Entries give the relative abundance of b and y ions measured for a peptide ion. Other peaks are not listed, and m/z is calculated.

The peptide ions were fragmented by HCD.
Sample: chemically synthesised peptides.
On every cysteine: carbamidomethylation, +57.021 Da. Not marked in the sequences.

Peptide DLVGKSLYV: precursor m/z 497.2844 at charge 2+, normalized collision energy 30
118.086 410 y1
229.118 999 b2
281.150 240 y2
328.187 100 b3
383.229 60 y7++
600.335 50 b6
609.361 80 y5
666.382 669 y6
713.419 190 b7
765.451 829 y7
876.483 100 b8

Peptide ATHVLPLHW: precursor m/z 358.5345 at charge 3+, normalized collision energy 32
205.097 70 y1
276.650 120 y4++
310.151 999 b3
342.156 979 y2
409.219 280 b4
451.256 90 y7++
455.240 130 y3
522.303 30 b5
552.293 270 y4
619.356 10 b6
665.377 70 y5
764.445 30 y6

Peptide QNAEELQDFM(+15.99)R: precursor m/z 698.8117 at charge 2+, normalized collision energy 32
175.119 999 y1
243.109 546 b2
314.146 349 b3
322.154 209 y2
469.223 651 y3
584.250 813 y4
712.308 918 y5
825.392 837 y6
954.435 697 y7
1083.478 302 y8
1154.515 372 y9

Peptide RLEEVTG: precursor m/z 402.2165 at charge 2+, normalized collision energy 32
177.087 270 y2
270.192 30 b2
364.701 60 b6++
399.235 150 b3
528.278 999 b4
627.346 350 b5

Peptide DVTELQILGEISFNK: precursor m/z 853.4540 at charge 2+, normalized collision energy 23
147.113 261 y1
261.156 348 y2
316.150 130 b3
408.224 217 y3
445.193 217 b4
495.256 348 y4
558.277 174 b5
608.340 261 y5
686.336 261 b6
737.383 174 y6
794.404 999 y7
799.420 608 b7
907.488 652 y8
912.504 348 b8
1020.572 521 y9
1148.631 348 y10
1261.715 217 y11

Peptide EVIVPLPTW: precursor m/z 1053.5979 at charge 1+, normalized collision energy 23
229.118 10 b2
342.202 100 b3
403.198 370 y3
441.271 160 b4
538.324 60 b5
613.334 999 y5
651.408 190 b6
712.403 70 y6
825.487 20 y7
849.508 20 b8

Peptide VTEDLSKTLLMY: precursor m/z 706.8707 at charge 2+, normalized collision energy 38
182.081 999 y1
201.123 739 b2
313.122 619 y2
330.166 60 b3
437.729 10 b8++
445.193 490 b4
558.277 160 b5
645.309 80 b6
768.432 50 y6
773.404 120 b7
855.464 130 y7
874.452 410 b8
968.549 30 y8
987.536 260 b9
1083.575 50 y9
1100.620 100 b10
1212.618 20 y10